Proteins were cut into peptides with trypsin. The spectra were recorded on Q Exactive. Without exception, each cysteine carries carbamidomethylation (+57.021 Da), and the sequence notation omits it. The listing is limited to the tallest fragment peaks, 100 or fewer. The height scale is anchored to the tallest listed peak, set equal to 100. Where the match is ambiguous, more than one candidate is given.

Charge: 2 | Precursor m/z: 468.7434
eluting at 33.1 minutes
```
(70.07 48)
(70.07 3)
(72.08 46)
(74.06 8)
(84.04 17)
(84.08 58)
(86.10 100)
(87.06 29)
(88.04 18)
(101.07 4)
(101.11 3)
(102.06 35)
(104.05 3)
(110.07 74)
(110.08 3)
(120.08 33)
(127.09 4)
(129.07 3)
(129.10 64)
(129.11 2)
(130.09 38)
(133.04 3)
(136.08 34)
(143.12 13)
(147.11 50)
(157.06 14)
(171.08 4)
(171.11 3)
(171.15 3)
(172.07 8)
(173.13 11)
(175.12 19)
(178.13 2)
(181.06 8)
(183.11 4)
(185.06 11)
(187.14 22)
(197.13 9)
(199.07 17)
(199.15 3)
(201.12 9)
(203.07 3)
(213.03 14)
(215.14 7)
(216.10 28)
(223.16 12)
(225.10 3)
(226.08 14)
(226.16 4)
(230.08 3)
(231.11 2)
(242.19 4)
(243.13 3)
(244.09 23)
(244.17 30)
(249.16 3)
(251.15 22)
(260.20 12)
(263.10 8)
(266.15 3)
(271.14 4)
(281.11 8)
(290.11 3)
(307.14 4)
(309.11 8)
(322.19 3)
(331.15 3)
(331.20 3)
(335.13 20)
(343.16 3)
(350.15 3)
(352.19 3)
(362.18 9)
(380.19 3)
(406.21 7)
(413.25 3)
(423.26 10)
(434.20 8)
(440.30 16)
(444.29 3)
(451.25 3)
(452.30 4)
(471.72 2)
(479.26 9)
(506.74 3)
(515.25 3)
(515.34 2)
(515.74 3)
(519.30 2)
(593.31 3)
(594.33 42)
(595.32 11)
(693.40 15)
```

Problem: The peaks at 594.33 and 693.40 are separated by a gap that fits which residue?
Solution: A gap of 99.07 fits valine (V), residue mass 99.07.

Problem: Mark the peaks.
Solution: 86.10: imm. L/I | 129.10: y1-H2O | 84.08: imm. K-NH3 | 147.11: y1 | 72.08: imm. V | 594.33: y5 | 130.09: y1-NH3 | 102.06: imm. E | 136.08: imm. Y | 87.06: a1 | 216.10: a2 | 244.09: b2 | 335.13: GNY internal | 84.04: imm. E-H2O | 693.40: y6 | 226.08: b2-H2O | 260.20: y2 | 423.26: y3 | 434.20: VGNY internal | 271.14: VGN internal | 242.19: y2-H2O | 343.16: b3 | 101.11: imm. K | 519.30: y4-H2O

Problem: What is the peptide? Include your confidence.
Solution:
1. NEVGNYIK (good, 95%)

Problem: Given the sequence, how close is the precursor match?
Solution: Calc. m/z 468.7429, error +1.1 ppm.

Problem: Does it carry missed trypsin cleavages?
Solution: Zero missed sites.